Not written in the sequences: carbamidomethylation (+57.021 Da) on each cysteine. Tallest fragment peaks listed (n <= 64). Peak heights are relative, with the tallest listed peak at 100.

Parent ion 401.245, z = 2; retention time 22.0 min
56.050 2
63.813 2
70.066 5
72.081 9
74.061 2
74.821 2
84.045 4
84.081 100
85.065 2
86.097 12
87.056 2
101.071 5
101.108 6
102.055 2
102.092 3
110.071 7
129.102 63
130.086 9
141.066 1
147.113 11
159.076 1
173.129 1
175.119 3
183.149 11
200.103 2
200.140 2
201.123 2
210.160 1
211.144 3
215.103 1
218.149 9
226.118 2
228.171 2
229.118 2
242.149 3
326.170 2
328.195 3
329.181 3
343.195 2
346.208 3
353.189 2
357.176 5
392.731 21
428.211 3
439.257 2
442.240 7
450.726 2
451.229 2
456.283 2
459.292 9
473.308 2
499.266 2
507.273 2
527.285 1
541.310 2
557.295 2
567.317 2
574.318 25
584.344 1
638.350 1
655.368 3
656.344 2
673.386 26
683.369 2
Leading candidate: KVDLQAK, 99%
Monoisotopic mass: 800.4756 Da
Bonds covered: 6 of 6
Protein: Keratin, type II cytoskeletal 1 (KRT1, P04264)
Residues: 298-304
Organism: Homo sapiens
Measured neutral mass: 800.475 Da
Specificity: one end was not made by the enzyme
Fragment annotation: [(147.113, "y1"), (218.149, "y2"), (346.208, "y3"), (459.292, "y4"), (574.318, "y5"), (673.386, "y6"), (228.171, "b2"), (343.195, "b3"), (456.283, "b4"), (584.344, "b5"), (328.195, "b6(2+)"), (129.102, "y1-H2O"), (130.086, "y1-NH3"), (200.140, "y2-H2O"), (201.123, "y2-NH3"), (329.181, "y3-NH3"), (557.295, "y5-NH3"), (210.160, "b2-H2O"), (211.144, "b2-NH3"), (326.170, "b3-NH3"), (439.257, "b4-NH3"), (567.317, "b5-NH3"), (638.350, "b6-NH3"), (101.108, "a1"), (392.731, "precursor-NH3(2+)"), (357.176, "int(DLQ)"), (428.211, "int(DLQA)"), (72.081, "immonium V"), (84.045, "immonium Q-NH3"), (84.081, "immonium K-NH3"), (86.097, "immonium L/I"), (101.071, "immonium Q")]

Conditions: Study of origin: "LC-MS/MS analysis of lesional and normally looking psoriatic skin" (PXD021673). This one is from Homo sapiens. Experimental condition: material: healthy skin; clinical group: healthy volunteer. The digestion used trypsin. Spectra were acquired by HCD fragmentation; the instrument was Q Exactive.